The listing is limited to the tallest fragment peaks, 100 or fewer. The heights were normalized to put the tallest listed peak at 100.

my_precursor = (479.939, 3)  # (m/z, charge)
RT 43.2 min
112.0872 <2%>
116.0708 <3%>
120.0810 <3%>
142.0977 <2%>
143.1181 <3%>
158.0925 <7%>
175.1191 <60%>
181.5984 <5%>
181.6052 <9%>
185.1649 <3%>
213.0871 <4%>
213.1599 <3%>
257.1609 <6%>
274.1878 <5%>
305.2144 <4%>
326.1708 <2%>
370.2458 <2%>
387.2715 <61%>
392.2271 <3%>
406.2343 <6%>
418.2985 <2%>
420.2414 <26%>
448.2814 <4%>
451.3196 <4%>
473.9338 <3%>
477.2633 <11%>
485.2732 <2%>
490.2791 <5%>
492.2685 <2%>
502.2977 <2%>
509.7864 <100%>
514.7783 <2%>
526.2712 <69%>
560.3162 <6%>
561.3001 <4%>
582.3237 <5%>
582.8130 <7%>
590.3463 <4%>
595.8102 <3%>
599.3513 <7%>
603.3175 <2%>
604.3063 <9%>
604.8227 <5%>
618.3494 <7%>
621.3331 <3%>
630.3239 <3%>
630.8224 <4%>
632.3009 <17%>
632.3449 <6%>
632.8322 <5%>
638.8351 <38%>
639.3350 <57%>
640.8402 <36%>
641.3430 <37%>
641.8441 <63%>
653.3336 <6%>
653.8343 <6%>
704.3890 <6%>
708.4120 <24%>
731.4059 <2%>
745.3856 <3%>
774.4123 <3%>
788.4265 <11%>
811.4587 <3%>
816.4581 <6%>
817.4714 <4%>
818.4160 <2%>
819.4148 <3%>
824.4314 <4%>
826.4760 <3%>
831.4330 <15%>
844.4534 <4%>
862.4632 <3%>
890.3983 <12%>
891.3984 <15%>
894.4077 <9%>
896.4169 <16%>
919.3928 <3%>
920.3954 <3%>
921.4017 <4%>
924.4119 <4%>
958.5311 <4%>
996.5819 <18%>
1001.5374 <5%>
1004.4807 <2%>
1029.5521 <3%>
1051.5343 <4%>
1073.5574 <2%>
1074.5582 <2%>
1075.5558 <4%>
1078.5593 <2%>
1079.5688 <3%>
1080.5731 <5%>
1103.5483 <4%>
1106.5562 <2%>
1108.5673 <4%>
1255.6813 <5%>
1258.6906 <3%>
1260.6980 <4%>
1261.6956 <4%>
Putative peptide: [TMTpro]-DGLGGLPDIVR + a sodium ion in place of a proton (+21.982 Da) (site open) [strong, 90%]
From protein: Ubiquitin carboxyl-terminal hydrolase 5 (Usp5, P56399)
Protein's organism: Mus musculus
Neutral mass: 1436.795 Da
Annotated peaks:
m/z 112.0872: imm(R-NH3)
m/z 158.0925: y1-NH3+
m/z 175.1191: y1+
m/z 257.1609: y2-NH3+
m/z 274.1878: y2+
m/z 305.2144: cleaved tag
m/z 370.2458: y3-NH3+
m/z 387.2715: y3+
m/z 420.2414: b1+
m/z 473.9338: parent-H2O+++
m/z 477.2633: b2+
m/z 509.7864: y10++
m/z 590.3463: b3+
m/z 603.3175: y5-H2O+
m/z 604.3063: y5-NH3+
m/z 621.3331: y5+
m/z 704.3890: b5+
m/z 774.4123: y7-NH3+
m/z 817.4714: b6+
m/z 831.4330: y8-NH3+
m/z 1001.5374: y10-NH3+
m/z 1051.5343: b8+

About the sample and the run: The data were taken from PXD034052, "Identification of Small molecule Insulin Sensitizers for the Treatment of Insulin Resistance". The sample comes from Mus musculus. Sample details: multiplex: pooled TMTpro-16plex channels of mixed experimental conditions. enzyme=trypsin. Tandem mass spectra were obtained on Orbitrap Eclipse by means of HCD fragmentation.